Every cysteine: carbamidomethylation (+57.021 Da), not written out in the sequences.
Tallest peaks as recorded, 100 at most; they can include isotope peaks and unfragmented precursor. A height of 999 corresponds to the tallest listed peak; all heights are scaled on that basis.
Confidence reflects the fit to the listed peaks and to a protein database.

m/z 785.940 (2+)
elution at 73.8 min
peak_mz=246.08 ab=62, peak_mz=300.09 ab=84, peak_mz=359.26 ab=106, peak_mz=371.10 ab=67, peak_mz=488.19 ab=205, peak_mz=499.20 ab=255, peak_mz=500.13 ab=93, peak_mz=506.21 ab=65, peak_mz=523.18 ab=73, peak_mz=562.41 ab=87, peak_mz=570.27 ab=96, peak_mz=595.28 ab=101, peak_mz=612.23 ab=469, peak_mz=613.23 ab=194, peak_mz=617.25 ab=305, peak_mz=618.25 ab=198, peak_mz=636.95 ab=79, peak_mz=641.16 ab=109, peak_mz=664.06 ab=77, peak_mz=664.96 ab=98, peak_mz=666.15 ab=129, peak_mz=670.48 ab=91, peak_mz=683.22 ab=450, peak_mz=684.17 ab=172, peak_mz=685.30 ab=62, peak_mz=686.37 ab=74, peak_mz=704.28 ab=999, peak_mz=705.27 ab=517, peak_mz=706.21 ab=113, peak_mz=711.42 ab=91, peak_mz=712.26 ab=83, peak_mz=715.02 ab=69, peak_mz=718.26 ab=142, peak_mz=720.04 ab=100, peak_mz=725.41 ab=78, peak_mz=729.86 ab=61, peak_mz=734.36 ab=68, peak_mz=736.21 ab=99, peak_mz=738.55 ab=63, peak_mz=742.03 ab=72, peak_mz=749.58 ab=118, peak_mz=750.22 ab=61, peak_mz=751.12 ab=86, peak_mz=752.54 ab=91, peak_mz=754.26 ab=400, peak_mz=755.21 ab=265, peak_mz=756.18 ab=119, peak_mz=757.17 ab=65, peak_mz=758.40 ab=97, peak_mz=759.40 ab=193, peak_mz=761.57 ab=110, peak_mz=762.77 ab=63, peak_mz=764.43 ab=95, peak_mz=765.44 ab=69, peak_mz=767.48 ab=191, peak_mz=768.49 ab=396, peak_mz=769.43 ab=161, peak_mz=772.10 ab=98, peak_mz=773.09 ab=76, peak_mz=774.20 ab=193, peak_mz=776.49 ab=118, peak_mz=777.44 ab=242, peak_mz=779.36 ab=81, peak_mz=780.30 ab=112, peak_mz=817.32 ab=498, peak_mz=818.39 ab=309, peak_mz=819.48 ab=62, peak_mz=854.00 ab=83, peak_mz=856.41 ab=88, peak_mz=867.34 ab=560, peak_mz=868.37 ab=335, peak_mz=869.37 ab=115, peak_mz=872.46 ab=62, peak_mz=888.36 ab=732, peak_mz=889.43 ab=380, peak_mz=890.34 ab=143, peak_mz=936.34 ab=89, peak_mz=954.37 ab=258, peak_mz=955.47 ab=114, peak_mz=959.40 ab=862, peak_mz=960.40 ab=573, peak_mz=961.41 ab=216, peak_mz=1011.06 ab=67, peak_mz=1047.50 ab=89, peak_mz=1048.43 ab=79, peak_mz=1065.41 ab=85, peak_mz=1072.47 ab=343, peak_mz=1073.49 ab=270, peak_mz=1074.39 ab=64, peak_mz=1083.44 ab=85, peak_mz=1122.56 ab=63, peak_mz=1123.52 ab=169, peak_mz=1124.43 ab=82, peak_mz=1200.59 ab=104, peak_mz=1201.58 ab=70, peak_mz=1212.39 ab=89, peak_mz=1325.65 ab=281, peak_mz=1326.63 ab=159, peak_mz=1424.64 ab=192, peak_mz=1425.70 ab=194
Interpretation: ALDAQIAALSEEIVK
P(correct): 99%
PTMs: none | Elemental formula: C69H119N17O24 | Theoretical neutral mass: 1569.8614 Da | Matched intensity: 64% | Bonds covered: 13 of 14 | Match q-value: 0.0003 | Order not shown by the fragments: L2-D3
Ions assigned: y2+ = 246.08, y3+ = 359.26, y4+ = 488.19, y5+ = 617.25, y6+ = 704.28, y7+ = 817.32, y8+ = 888.36, y9+ = 959.40, y10+ = 1072.47, y11+ = 1200.59, y14++ = 750.22, b3+ = 300.09, b4+ = 371.10, b5+ = 499.20, b6+ = 612.23, b7+ = 683.22, b8+ = 754.26, b9+ = 867.34, b10+ = 954.37, b11+ = 1083.44, b12+ = 1212.39, b13+ = 1325.65, b14+ = 1424.64, y6-H2O+ = 686.37, b7-NH3+ = 666.15, b8-H2O+ = 736.21, b10-H2O+ = 936.34, b11-H2O+ = 1065.41, b5+ M+1 = 500.13, b6+ M+1 = 613.23, b7+ M+1 = 684.17, y6+ M+1 = 705.27, y7+ M+1 = 818.39, b9+ M+1 = 868.37, y8+ M+1 = 889.43, b10+ M+1 = 955.47, y9+ M+1 = 960.40, y10+ M+1 = 1073.49, y11+ M+1 = 1201.58, b13+ M+1 = 1326.63, b14+ M+1 = 1425.70

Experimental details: The digesting enzyme was trypsin. The spectra were recorded with CID fragmentation. Fragment tolerance: 0.5 m/z.